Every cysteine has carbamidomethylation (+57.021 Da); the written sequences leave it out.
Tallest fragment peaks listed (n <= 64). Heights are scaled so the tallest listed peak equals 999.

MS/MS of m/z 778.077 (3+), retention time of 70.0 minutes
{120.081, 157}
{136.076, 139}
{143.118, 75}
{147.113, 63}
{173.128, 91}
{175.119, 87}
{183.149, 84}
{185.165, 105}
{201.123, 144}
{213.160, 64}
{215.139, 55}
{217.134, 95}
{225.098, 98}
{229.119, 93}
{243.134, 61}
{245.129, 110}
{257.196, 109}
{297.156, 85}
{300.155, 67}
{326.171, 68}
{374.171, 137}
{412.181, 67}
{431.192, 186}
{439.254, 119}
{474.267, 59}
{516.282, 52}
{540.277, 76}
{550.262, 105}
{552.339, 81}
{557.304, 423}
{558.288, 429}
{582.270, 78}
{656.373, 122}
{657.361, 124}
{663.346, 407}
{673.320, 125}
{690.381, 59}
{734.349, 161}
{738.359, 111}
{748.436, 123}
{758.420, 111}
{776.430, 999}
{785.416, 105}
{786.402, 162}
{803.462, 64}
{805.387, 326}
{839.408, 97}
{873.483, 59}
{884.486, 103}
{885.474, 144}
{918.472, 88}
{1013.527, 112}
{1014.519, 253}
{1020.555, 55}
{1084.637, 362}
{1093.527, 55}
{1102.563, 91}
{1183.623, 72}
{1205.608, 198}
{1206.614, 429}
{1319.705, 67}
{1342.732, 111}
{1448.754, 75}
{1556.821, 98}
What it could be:
1. SHPVELIPFEGIEVEVPAQNK (confidence 0.99)
Elemental formula: C106H166N26O33
Theoretical neutral mass: 2331.2111 Da
Explained intensity: 57%
Backbone bonds with an ion: 14 of 20
Residues whose order the peaks leave open: S1-H2, P3-E5, P17-N20
What each peak is:
{120.081, 157} (immonium F)
{136.076, 139} (n/a)
{143.118, 75} (n/a)
{147.113, 63} (y1)
{173.128, 91} (n/a)
{175.119, 87} (n/a)
{183.149, 84} (n/a)
{185.165, 105} (n/a)
{201.123, 144} (int VE-CO)
{213.160, 64} (n/a)
{215.139, 55} (int EL-CO)
{217.134, 95} (int PF-CO)
{225.098, 98} (b2)
{229.119, 93} (int VE)
{243.134, 61} (int EL)
{245.129, 110} (int PF)
{257.196, 109} (n/a)
{297.156, 85} (int PAQ)
{300.155, 67} (int EGI)
{326.171, 68} (int PVE)
{374.171, 137} (int PFE)
{412.181, 67} (n/a)
{431.192, 186} (int PFEG)
{439.254, 119} (int PVEL)
{474.267, 59} (n/a)
{516.282, 52} (n/a)
{540.277, 76} (y5-NH3)
{550.262, 105} (b5)
{552.339, 81} (int PVELI)
{557.304, 423} (y5)
{558.288, 429} (n/a)
{582.270, 78} (n/a)
{656.373, 122} (y6)
{657.361, 124} (n/a)
{663.346, 407} (b6)
{673.320, 125} (int PFEGIE)
{690.381, 59} (n/a)
{734.349, 161} (n/a)
{738.359, 111} (n/a)
{748.436, 123} (a7)
{758.420, 111} (b7-H2O)
{776.430, 999} (b7)
{785.416, 105} (y7)
{786.402, 162} (n/a)
{803.462, 64} (n/a)
{805.387, 326} (n/a)
{839.408, 97} (n/a)
{873.483, 59} (b8)
{884.486, 103} (y8)
{885.474, 144} (n/a)
{918.472, 88} (n/a)
{1013.527, 112} (y9)
{1014.519, 253} (n/a)
{1020.555, 55} (b9)
{1084.637, 362} (n/a)
{1093.527, 55} (n/a)
{1102.563, 91} (n/a)
{1183.623, 72} (y11)
{1205.608, 198} (n/a)
{1206.614, 429} (b11)
{1319.705, 67} (b12)
{1342.732, 111} (n/a)
{1448.754, 75} (b13)
{1556.821, 98} (n/a)

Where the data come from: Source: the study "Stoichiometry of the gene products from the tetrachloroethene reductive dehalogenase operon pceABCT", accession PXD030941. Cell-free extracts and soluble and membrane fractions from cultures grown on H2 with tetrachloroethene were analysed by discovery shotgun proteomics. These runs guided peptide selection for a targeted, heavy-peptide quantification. Proteins were cut into peptides with trypsin. Acquisition was done on Orbitrap Exploris 480.